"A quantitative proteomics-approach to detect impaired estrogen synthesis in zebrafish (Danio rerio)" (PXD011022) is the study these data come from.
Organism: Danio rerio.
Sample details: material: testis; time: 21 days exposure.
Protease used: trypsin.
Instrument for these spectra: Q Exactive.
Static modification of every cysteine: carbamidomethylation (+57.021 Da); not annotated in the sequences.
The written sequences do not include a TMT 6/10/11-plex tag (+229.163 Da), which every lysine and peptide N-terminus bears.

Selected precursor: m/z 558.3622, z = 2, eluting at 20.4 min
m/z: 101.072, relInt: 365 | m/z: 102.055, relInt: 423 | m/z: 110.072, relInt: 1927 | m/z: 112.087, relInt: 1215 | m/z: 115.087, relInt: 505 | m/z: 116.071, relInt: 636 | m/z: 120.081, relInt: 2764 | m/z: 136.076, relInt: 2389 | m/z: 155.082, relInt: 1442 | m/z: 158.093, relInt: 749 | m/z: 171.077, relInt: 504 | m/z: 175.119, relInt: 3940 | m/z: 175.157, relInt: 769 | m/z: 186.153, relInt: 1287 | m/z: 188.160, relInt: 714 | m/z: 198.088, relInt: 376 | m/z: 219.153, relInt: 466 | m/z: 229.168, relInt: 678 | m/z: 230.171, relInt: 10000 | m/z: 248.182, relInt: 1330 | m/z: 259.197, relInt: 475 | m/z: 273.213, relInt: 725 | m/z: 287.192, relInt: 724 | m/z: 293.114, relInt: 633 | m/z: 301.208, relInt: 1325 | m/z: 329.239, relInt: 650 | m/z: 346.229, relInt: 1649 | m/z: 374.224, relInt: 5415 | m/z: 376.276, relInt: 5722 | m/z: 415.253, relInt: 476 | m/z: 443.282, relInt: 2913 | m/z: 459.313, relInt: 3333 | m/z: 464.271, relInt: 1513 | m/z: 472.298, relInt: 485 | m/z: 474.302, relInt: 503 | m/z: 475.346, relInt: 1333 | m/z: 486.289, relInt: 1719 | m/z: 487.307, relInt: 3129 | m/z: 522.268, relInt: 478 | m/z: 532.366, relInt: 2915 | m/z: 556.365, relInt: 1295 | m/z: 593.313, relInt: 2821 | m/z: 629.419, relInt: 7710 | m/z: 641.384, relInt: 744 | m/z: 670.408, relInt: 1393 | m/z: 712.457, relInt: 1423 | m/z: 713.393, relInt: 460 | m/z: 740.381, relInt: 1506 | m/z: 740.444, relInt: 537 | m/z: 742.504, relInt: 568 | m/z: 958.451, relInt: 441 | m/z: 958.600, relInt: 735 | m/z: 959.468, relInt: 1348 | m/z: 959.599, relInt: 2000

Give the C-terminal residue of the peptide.
Lysine (K).

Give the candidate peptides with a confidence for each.
1. GSLPGVK [99%]

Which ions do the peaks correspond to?
y1 +K at 376.276, y2 +V at 475.346, y3 +G at 532.366, y4 +P at 629.419, y5 +L at 742.504, b1 +G at 287.192, b2 +S at 374.224, b3 +L at 487.307, b5 +PG at 641.384, b6 +V at 740.444, a1 at 259.197, a2 at 346.229, a3 at 459.313, a6 at 712.457, intact tag at 230.171

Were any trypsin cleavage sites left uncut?
Missed sites: 0.

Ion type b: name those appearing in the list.
b1, b2, b3, b5 and b6.

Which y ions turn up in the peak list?
y1, y2, y3, y4 and y5.

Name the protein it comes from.
Elongation factor 1-beta (eef1b2, Q7ZV16), residues 67 to 73.